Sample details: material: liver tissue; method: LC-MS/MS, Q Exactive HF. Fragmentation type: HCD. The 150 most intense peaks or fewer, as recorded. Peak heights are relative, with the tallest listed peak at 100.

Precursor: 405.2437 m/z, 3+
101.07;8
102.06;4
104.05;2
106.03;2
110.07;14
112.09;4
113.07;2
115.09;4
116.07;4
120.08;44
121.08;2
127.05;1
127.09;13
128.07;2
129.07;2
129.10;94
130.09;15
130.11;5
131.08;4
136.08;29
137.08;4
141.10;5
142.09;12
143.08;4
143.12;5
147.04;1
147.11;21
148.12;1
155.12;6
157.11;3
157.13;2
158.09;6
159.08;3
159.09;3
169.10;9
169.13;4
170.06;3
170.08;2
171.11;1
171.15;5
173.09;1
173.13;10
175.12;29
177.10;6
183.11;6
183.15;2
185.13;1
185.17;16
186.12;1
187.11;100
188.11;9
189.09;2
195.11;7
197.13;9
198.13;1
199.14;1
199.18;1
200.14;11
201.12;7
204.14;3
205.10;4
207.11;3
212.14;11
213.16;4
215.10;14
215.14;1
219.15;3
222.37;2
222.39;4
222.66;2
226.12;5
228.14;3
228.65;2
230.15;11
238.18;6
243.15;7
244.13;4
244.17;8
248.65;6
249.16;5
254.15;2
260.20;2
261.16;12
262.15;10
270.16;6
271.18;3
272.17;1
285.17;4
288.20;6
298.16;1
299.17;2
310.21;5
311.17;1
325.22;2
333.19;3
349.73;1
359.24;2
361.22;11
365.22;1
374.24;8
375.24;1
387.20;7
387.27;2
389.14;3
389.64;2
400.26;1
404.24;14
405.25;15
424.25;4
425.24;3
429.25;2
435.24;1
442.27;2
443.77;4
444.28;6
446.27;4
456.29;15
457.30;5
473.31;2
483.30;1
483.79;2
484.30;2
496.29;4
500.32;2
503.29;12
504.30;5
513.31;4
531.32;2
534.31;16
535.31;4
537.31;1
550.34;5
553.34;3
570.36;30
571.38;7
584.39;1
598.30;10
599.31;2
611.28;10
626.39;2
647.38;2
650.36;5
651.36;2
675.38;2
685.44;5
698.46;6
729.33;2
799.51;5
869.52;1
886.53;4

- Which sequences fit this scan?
  - DVLSTKPVLNK | 99%

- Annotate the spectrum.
  y1 147.11, y2 261.16, y2++ 131.08, y3 374.24, y4 473.31, y5 570.36, y6 698.46, y6++ 349.73, y7 799.51, y7++ 400.26, y8 886.53, y8++ 443.77, b2 215.10, b10++ 534.31, y1-H2O 129.10, y1-NH3 130.09, y2-H2O 243.15, y2-NH3 244.13, y5-NH3 553.34, y8-NH3 869.52, a2 187.11, precursor+++ 405.25, int. PVL 310.21, int. KPV 325.22, int. PVLN 424.25, y1-H2O isotope 130.11, y1 isotope 148.12, a2 isotope 188.11, y3 isotope 375.24

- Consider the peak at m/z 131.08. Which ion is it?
  The peak at m/z 131.08 is y2++: the last 2 residues (NK), charge 2+.

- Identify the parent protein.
  Acid ceramidase (ASAH1, Q13510), residues 356 to 366.

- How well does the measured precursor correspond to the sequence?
  Using the theoretical m/z of 405.2432, one obtains an error of +1.2 ppm.

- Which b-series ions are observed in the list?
  b2 and b10.